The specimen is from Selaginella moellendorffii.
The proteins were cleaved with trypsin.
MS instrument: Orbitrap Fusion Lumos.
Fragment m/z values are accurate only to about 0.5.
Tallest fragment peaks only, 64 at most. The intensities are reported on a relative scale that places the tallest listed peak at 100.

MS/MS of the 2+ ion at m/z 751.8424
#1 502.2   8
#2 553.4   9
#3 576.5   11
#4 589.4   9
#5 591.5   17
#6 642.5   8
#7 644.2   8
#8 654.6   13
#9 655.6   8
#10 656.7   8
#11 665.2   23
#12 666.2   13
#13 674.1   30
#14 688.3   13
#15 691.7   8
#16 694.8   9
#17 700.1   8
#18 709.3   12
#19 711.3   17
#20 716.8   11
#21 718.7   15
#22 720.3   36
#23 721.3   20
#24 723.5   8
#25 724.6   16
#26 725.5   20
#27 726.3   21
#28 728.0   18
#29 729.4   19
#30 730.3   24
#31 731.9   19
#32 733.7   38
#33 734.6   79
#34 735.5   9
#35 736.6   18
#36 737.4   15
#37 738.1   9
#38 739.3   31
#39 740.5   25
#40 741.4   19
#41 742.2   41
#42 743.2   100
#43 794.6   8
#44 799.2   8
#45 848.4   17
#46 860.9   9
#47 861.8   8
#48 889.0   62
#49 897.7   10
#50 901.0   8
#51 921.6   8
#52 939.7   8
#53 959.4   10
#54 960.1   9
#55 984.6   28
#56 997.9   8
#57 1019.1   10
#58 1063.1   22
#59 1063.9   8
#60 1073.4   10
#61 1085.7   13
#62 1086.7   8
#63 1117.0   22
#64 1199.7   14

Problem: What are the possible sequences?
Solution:
1) GVFNTSNETNYEK (0.99)

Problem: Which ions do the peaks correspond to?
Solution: [(743.2, "precursor-18^2"), (720.3, "b7"), (674.1, "y11^2"), (984.6, "y8"), (721.3, "b7 13C"), (1199.7, "y10"), (553.4, "y4"), (502.2, "b5-17"), (723.5, "y12^2")]

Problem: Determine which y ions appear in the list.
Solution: y4, y8, y10, y11 and y12.

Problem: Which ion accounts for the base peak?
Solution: Identity of m/z 743.2: precursor-18^2 - the whole peptide after loss of water.